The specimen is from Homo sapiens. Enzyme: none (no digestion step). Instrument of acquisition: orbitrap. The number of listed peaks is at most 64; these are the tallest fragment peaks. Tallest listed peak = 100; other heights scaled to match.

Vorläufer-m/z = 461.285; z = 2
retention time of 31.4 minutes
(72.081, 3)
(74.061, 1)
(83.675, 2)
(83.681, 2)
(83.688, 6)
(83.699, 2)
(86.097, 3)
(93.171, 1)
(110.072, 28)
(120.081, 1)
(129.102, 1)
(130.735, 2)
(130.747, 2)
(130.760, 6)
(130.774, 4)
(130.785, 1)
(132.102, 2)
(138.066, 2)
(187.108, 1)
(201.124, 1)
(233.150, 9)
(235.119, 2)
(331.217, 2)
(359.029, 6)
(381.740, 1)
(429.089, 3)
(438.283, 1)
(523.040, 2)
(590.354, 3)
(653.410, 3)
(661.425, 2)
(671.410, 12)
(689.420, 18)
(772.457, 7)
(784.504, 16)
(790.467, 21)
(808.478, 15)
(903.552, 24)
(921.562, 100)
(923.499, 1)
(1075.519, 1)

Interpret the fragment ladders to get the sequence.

A neutral mass of 920.555 Da follows from the precursor at m/z 461.285 with charge 2+.

y series read C-terminus first; origin at water plus a proton (19.018):
y1 132.102: +113.084 = L/I
y2 233.150: +101.048 = T
y ion 784.504: +551.354 = an unread stretch
Gap between the last y ion and the whole peptide (MH+): 137.06 = H

Stepping through the b ions from the N-terminus, beginning from a proton (1.007):
b2 235.119: +234.112 = a gap that could be A + Y, or F + S, or H + P
b ion 590.354: +355.235 = an unread stretch
b ion 689.420: +99.066 = V
b ion 790.467: +101.047 = T
From the last b ion to the whole peptide (MH+, less water): 113.09 = L/I

Given the precursor mass, the b ion at 235.119 and the y ion at 784.504 break bonds that are 97.05 apart: P

Result: HP<355.235>VTL, incomplete where a mass is shown. L = Leu or Ile.

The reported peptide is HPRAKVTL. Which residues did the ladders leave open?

355.235 = RAK (calculated 355.233)
The whole peptide comes to 920.556 Da, against 920.555 measured.

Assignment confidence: almost certain, 98%
Annotation: 132.102: y1 | 233.150: y2 | 784.504: y7 | 235.119: b2 | 590.354: b5 | 689.420: b6 | 790.467: b7 | 671.410: b6-H2O | 772.457: b7-H2O | 661.425: a6 | 921.562: precursor | 653.410: int(PRAKVT) | 72.081: imm V | 74.061: imm T | 86.097: imm L/I | 110.072: imm H